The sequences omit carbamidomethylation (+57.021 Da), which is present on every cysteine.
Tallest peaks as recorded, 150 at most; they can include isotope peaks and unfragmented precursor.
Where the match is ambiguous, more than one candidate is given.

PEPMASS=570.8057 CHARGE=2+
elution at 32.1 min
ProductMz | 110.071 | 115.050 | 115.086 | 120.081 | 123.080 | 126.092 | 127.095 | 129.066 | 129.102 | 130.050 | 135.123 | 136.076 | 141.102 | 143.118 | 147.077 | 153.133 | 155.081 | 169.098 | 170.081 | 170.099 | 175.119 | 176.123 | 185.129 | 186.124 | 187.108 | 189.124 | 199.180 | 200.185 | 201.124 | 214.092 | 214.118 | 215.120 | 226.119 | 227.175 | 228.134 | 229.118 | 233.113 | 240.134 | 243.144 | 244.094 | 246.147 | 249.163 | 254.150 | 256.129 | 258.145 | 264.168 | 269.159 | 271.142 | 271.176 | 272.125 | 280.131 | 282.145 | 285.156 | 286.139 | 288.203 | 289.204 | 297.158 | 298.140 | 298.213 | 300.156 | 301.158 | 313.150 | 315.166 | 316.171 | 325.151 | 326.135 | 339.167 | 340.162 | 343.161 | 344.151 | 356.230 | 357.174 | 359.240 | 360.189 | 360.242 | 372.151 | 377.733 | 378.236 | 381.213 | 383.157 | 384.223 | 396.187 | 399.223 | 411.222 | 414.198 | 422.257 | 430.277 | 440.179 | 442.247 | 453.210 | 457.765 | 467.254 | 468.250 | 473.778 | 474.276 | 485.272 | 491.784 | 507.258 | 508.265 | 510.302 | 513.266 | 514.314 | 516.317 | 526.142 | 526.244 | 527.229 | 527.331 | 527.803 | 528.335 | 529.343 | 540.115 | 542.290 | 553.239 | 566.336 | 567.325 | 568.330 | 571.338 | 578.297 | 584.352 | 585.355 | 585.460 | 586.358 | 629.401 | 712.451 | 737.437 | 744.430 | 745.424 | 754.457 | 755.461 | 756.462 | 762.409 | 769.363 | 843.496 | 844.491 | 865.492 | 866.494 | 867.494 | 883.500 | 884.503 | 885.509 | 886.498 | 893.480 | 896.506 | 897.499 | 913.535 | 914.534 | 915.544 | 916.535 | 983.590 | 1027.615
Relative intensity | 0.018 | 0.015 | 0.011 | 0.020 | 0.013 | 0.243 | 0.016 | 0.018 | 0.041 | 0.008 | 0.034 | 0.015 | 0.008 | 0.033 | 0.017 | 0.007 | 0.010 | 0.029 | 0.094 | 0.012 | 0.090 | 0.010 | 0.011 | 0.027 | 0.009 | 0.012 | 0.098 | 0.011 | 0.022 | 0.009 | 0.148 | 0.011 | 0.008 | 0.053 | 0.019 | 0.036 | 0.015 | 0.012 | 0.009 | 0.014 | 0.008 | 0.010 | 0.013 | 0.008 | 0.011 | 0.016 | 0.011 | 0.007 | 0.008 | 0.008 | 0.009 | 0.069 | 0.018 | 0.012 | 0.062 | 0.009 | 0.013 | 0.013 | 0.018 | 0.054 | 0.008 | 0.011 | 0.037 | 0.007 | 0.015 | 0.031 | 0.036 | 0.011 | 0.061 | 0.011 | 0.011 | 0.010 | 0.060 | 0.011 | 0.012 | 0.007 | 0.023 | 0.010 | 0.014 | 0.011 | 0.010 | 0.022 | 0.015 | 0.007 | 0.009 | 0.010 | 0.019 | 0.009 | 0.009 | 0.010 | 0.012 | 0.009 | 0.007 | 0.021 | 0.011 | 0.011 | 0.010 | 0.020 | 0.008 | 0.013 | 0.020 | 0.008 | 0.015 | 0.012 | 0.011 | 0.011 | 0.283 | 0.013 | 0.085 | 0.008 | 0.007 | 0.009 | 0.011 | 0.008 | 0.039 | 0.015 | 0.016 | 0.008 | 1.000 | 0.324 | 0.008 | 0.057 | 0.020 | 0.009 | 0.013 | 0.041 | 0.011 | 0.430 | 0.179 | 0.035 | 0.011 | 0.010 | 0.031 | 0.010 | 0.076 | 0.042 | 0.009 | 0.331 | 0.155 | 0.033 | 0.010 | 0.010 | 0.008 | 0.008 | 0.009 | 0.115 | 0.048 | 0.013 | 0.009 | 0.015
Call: GGVEK(+86.00)GPAALR
How sure: 0.99
Calculated mass: 1139.5935 Da
Mass error: +2.9 ppm
Matched intensity: 44%
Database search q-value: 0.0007
From protein: Arginase-1 (Arg1, Q61176)
Protein's organism: Mus musculus
Observed mass: 1139.597 Da
Order taken from the database: none
Fragment assignments: y6 (584.352) | y6 M+1 (585.355) | y5 (527.331) | b3 (214.118) | y1 (175.119) | y5 M+1 (528.335) | y2 (288.203) | b4 (343.161) | y3 (359.240) | y6 M+2 (586.358) | y6-NH3 (567.325) | a4 (315.166) | int(VE) (229.118) | int(PA) (169.098) | a3 (186.124) | int(VE-CO) (201.124) | y4 (430.277) | y5++ (264.168) | b4-H2O (325.151) | y6-NH3 M+1 (568.330) | b2 (115.050) | y5-NH3 (510.302) | int(GPAA) (297.158) | int(GVE) (286.139) | y3 M+1 (360.242) | int(PAA) (240.134) | b3 M+1 (215.120) | int(AL) (185.129) | y1 M+1 (176.123) | int(GP) (155.081) | y10++ (542.290) | y2 M+1 (289.204) | y5 M+2 (529.343) | int(K(+86.00)G) (272.125) | int(GPA) (226.119) | y2-NH3 (271.176) | int(PA-CO) (141.102) | a4 M+1 (316.171)

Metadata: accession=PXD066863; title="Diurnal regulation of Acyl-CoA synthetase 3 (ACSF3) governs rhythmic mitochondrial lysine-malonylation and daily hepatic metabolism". The sample originates from Mus musculus. Sample conditions: material: liver; genotype: Acsf3 knockdown (sh-Acsf3); time: 21 hour; extract: anti-malonyl-lysine antibody enrichment; spike-in: heavy SILAC liver reference mix. The sample was digested using trypsin. Which instrument and fragmentation? Orbitrap Exploris 480 and HCD.